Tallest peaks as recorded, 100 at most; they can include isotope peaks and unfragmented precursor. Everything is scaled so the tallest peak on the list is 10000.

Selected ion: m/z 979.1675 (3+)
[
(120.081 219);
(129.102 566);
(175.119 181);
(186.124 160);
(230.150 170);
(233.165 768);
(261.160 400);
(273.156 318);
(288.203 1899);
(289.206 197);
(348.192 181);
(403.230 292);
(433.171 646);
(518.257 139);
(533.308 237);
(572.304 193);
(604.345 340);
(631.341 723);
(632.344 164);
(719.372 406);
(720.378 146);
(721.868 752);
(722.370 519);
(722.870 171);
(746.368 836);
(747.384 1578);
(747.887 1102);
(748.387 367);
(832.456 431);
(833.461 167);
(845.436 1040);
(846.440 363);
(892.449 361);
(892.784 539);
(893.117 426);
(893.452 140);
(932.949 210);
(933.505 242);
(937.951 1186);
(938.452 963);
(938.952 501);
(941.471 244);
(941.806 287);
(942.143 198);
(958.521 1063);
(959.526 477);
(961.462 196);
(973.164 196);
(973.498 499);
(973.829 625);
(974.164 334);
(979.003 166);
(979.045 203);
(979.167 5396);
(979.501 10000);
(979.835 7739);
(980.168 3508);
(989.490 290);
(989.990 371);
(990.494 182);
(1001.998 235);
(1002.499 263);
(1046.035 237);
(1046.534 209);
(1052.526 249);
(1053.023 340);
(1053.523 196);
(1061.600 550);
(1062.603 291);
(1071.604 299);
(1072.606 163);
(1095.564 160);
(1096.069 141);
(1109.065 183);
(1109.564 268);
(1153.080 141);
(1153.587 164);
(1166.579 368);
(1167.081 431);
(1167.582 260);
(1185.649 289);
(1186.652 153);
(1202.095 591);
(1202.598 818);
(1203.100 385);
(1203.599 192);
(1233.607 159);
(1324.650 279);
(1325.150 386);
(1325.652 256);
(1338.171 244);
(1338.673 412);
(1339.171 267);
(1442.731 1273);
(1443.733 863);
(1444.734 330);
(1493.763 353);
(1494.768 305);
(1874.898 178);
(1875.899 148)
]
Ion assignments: 175.119 y1, 288.203 y2, 403.230 y3, 518.257 y4, 631.341 y5, 746.368 y6, 845.436 y7, 958.521 y8, 1071.604 y9, 1185.649 y10, 1442.731 y12, 721.868 y12^2, 1874.898 y16, 937.951 y16^2, 1001.998 y17^2, 1052.526 y18^2, 1109.065 y19^2, 1166.579 y20^2, 1202.095 y21^2, 1338.171 y24^2, 892.449 y24^3, 941.471 y25^3, 261.160 b2, 348.192 b3, 533.308 b5, 604.345 b6, 719.372 b7, 832.456 b8, 933.505 b9, 1061.600 b10, 1493.763 b14, 747.384 b14^2, 932.949 b17^2, 989.490 b18^2, 1046.035 b19^2, 1095.564 b20^2, 1153.080 b21^2, 1324.650 b24^2, 233.165 a2, 973.164 p-H2O^3, 973.498 p-NH3^3, 979.167 p^3, 186.124 internal GK, 230.150 internal TK, 273.156 internal SGK, 433.171 internal PGYD, 120.081 Imm-F, 289.206 y2+i, 632.344 y5+i, 720.378 b7+i, 722.370 y12^2+i, 722.870 y12^2+2i, 747.887 b14^2+i, 748.387 b14^2+2i, 833.461 b8+i, 846.440 y7+i, 892.784 y24^3+i, 893.117 y24^3+2i, 893.452 y24^3+3i, 938.452 y16^2+i, 938.952 y16^2+2i, 941.806 y25^3+i, 942.143 y25^3+2i, 959.526 y8+i, 973.829 p-NH3^3+i, 974.164 p-NH3^3+2i, 979.501 p^3+i, 979.835 p^3+2i, 980.168 p^3+3i, 989.990 b18^2+i, 990.494 b18^2+2i, 1002.499 y17^2+i, 1046.534 b19^2+i, 1053.023 y18^2+i, 1053.523 y18^2+2i, 1062.603 b10+i, 1072.606 y9+i, 1096.069 b20^2+i, 1109.564 y19^2+i, 1153.587 b21^2+i, 1167.081 y20^2+i, 1167.582 y20^2+2i, 1186.652 y10+i, 1202.598 y21^2+i, 1203.100 y21^2+2i, 1203.599 y21^2+3i, 1325.150 b24^2+i, 1325.652 b24^2+2i, 1338.673 y24^2+i, 1339.171 y24^2+2i, 1443.733 y12+i, 1444.734 y12+2i, 1494.768 b14+i, 1875.899 y16+i
Proposed sequence: LFSGKADITKPGYDPC[+57.0215]NLLVDLDDIR (confident, 99%)
Modifications: carbamidomethylation on C16; Formula: C130H207N33O42S; Monoisotopic mass: 2934.4797 Da; Precursor error: +0.3 ppm; Backbone bonds with an ion: 20 of 25; Measured neutral mass: 2934.481 Da; Order not fixed by the main ion series: G4-K5, P11-D14, P15-C16

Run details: Fragmentation | HCD. These are synthetic peptides, not a digest.